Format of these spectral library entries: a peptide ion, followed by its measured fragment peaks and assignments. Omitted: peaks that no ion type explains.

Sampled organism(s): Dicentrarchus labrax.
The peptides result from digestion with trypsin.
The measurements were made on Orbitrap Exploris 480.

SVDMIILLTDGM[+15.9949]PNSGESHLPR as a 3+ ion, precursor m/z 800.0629
159.1128   536 a2
175.1191   52 y1
187.1078   204 b2
199.1802   141 internal II-28
205.0644   35 internal GM[+15.9949]
217.1376   36 internal MI-28
219.0799   60 internal DM-28
227.1755   209 internal II
245.1319   39 internal MI
247.0747   147 internal DM
272.1717   420 y2
274.1033   94 internal TDG
302.1345   758 b3
320.0909   36 internal DGM[+15.9949]
340.2601   64 internal IIL
360.1585   190 internal DMI
385.2553   121 y3
405.1805   94 a4
415.1636   65 b4-18
421.1388   78 internal TDGM[+15.9949]
433.1751   285 b4
473.2429   131 internal DMII
518.2665   80 a5
522.3145   57 y4
528.2454   144 b5-18
546.2599   184 b5
547.2717   342 y10(2+)
609.3473   113 y5
617.3011   64 y12-64(2+)
620.7888   36 y11(2+)
641.3277   89 b6-18
649.3025   110 y12(2+)
659.3442   100 b6
706.8156   74 y13(2+)
725.3396   114 y14-64(2+)
757.3386   203 y14(2+)
772.4273   37 b7
781.8806   97 y15-64(2+)
795.4121   125 y7
813.8810   181 y15(2+)
838.4242   110 y16-64(2+)
870.4224   155 y16(2+)
882.4423   122 y8
894.9664   86 y17-64(2+)
926.9647   127 y17(2+)
983.5058   35 y18(2+)
996.4853   62 y9
1075.5272   38 y10-18
1076.5165   55 y10-17
1093.5385   1000 y10
1233.5979   62 y12-64
1297.5945   100 y12
1412.6240   66 y13
1513.6641   88 y14
Confidence: very high